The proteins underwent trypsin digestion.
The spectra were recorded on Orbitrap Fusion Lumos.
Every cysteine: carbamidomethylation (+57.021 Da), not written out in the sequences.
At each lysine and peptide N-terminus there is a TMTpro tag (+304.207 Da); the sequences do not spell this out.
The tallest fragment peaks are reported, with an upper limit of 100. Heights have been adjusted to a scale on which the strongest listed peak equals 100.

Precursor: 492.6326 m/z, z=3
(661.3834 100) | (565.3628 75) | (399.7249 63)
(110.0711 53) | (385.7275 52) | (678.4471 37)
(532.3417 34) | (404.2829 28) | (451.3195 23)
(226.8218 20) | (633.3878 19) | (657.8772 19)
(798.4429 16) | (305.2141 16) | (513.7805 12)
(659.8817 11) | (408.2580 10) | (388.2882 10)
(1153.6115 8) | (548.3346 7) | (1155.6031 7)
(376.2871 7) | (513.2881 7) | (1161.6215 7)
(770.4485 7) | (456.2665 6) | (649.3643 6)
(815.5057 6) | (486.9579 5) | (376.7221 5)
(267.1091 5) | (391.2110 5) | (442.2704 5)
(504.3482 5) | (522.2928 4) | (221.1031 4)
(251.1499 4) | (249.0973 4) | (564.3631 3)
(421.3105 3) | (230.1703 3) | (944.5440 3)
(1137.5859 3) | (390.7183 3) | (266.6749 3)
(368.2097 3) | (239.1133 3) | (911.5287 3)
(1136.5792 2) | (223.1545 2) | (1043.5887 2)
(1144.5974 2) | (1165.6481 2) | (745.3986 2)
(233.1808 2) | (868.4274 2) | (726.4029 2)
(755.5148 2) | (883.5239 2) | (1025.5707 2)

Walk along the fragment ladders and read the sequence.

For the precursor at m/z 492.6326 in charge state 3+, the neutral mass is 1474.876 Da.

y series, read from the C-terminus, beginning at water plus a proton (19.018):
y1 451.3195: +432.3017 = K(+304.21)
y2 565.3628: +114.0433 = N
y3 678.4471: +113.0843 = L/I
y4 815.5057: +137.0586 = H
y5 944.5440: +129.0383 = E
Between the last y ion and the whole peptide (MH+): 531.34 = a gap that fits A + R, or L/I + N, or Q + V, after taking off the terminal +304.21 (order open)

The b series is read from the N-terminus and starts from a proton (1.007):
b1 404.2829: +403.2756 = V with the terminal +304.21
b2 532.3417: +128.0588 = Q
b3 661.3834: +129.0417 = E
b4 798.4429: +137.0595 = H
b5 911.5287: +113.0858 = L/I
b6 1025.5707: +114.0420 = N
Step from the last b ion to MH+ less water: 432.30 = K(+304.21)

VQEHLNK matches; calculated mass 1474.875 Da. The mass differences alone cannot distinguish L from I.

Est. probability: 0.99
What each peak is: 451.3195 y1; 565.3628 y2; 678.4471 y3; 815.5057 y4; 408.2580 y4^2+; 944.5440 y5; 404.2829 b1; 532.3417 b2; 661.3834 b3; 798.4429 b4; 399.7249 b4^2+; 911.5287 b5; 456.2665 b5^2+; 1025.5707 b6; 513.2881 b6^2+; 548.3346 y2-NH3; 390.7183 b4-H2O^2+; 391.2110 b4-NH3^2+; 376.2871 a1; 504.3482 a2; 633.3878 a3; 770.4485 a4; 486.9579 prec-NH3^3+; 223.1545 internal-HL-CO; 239.1133 internal-EH-CO; 249.0973 internal-EH-H2O; 251.1499 internal-HL; 267.1091 internal-EH; 110.0711 immonium H; 305.2141 cleaved tag